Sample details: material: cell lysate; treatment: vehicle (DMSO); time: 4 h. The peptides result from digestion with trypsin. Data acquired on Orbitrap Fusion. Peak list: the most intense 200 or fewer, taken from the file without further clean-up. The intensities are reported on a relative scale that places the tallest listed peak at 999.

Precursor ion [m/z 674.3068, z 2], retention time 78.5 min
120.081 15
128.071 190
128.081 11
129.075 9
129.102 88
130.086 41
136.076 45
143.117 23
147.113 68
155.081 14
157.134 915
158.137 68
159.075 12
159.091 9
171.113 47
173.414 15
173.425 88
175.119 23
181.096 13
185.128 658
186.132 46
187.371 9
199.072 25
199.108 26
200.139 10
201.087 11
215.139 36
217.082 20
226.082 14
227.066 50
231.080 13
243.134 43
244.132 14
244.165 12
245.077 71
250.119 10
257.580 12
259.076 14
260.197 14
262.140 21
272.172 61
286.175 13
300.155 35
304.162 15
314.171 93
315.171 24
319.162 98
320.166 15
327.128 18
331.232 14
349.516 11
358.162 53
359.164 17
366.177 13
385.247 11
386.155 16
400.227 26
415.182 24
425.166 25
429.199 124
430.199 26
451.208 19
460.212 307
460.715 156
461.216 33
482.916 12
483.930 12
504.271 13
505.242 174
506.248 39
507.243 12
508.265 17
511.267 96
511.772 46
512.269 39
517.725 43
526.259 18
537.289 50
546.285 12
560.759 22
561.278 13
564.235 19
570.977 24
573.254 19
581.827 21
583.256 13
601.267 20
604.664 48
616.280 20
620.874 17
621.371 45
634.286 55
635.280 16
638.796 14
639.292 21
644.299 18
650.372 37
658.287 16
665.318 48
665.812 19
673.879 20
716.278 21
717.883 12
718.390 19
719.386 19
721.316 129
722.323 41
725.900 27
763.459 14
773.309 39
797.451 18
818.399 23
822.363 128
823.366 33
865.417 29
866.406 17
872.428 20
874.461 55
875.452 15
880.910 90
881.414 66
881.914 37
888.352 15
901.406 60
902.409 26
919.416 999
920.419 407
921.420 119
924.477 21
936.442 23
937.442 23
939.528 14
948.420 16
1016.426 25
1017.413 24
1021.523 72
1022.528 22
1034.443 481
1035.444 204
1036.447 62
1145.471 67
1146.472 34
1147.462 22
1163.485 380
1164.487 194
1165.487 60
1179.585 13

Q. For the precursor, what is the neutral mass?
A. 1346.599 Da, obtained as 2 × (m/z − 1.00728).

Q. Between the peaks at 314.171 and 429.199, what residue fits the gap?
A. With a residue mass of 115.027, aspartate (D) matches the gap of 115.028.

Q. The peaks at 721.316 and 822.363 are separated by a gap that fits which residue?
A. They sit 101.047 apart, and that matches threonine (T) (residue mass 101.048).

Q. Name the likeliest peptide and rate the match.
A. ALEDPTSEWGDK
Assignment confidence: 0.99

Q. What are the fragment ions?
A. 147.113 y1+, 262.140 y2+, 319.162 y3+, 505.242 y4+, 634.286 y5+, 721.316 y6+, 822.363 y7+, 919.416 y8+, 460.212 y8++, 1034.443 y9+, 517.725 y9++, 1163.485 y10+, 185.128 b2+, 314.171 b3+, 429.199 b4+, 129.102 y1-H2O+, 130.086 y1-NH3+, 244.132 y2-H2O+, 901.406 y8-H2O+, 451.208 y8-H2O++, 1016.426 y9-H2O+, 1017.413 y9-NH3+, 1145.471 y10-H2O+, 157.134 a2+, 286.175 a3+, 171.113 int(PT-CO), 181.096 int(PT-H2O), 199.072 int(SE-H2O), 199.108 int(PT), 215.139 int(LE-CO), 217.082 int(SE), 227.066 int(ED-H2O), 243.134 int(LE), 245.077 int(ED), 358.162 int(LED), 415.182 int(PTSE), 658.287 int(PTSEWG), 159.091 imm. W, 158.137 a2+ iso1, 186.132 b2+ iso1, 315.171 b3+ iso1, 320.166 y3+ iso1, 359.164 int(LED) iso1, 430.199 b4+ iso1, 460.715 y8++ iso1, 461.216 y8++ iso2, 506.248 y4+ iso1, 722.323 y6+ iso1, 823.366 y7+ iso1, 902.409 y8-H2O+ iso1, 920.419 y8+ iso1, 921.420 y8+ iso2, 1035.444 y9+ iso1, 1036.447 y9+ iso2, 1146.472 y10-H2O+ iso1, 1164.487 y10+ iso1, 1165.487 y10+ iso2

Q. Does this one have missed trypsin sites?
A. No.